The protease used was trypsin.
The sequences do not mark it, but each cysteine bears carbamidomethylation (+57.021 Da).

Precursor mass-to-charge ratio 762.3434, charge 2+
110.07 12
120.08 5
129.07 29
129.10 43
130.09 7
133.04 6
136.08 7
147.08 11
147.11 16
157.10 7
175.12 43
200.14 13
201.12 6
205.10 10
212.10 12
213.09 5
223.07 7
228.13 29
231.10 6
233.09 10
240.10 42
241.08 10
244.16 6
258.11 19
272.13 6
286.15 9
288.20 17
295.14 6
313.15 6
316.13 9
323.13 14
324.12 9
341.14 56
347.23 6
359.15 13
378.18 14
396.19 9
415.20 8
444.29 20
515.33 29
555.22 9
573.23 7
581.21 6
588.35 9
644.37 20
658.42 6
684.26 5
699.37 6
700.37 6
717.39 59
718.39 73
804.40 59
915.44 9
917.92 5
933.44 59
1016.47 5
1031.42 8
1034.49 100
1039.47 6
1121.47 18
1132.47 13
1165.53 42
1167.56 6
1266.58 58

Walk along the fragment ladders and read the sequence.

The neutral mass of the precursor (m/z 762.3434, 2+) is 1522.672 Da.

From a start of water plus a proton (19.018), the y ions read from the C-terminal end:
y1 175.12: +156.10 = R
y2 288.20: +113.08 = L/I
y 444.29: +156.09 = a mass that would fit R, or G + V
y 515.33: +71.04 = A
y 644.37: +129.04 = E
y 804.40: +160.03 = C(+57.02)
y 933.44: +129.04 = E
y 1034.49: +101.05 = T
y 1165.53: +131.04 = M
y 1266.58: +101.05 = T
Gap between the last y ion and the whole peptide (MH+): 257.10 = a mass that would fit A + W, or C(+57.02) + P, or E + Q

b series from the N-terminal end, starting value H+ (1.007):
b2 258.11: +257.10 = a mass that would fit A + W, or C(+57.02) + P, or E + Q
b3 359.15: +101.04 = T

These steps get as far as [257.10]TMTECEA[156.09]LR, leaving the gaps open. Each L may be isoleucine.

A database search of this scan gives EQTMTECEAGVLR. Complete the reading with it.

257.10: EQ, 257.101 by calculation
156.09: GV, 156.090 by calculation
Calculated mass 1522.676 Da; observed 1522.672 Da.

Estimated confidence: 0.99
Fragment assignments:
- 129.07: AG internal
- 129.10: GV-CO internal
- 133.04: imm C(cam)
- 157.10: GV internal
- 175.12: y1
- 205.10: TM-CO internal
- 213.09: TE-H2O internal
- 228.13: AGV internal
- 231.10: TE internal
- 233.09: TM internal
- 240.10: b2-H2O
- 241.08: b2-NH3
- 258.11: b2
- 288.20: y2
- 341.14: b3-H2O
- 359.15: b3
- 444.29: y4
- 515.33: y5
- 573.23: b5-H2O
- 644.37: y6
- 804.40: y7
- 915.44: y8-H2O
- 933.44: y8
- 1034.49: y9
- 1165.53: y10
- 1266.58: y11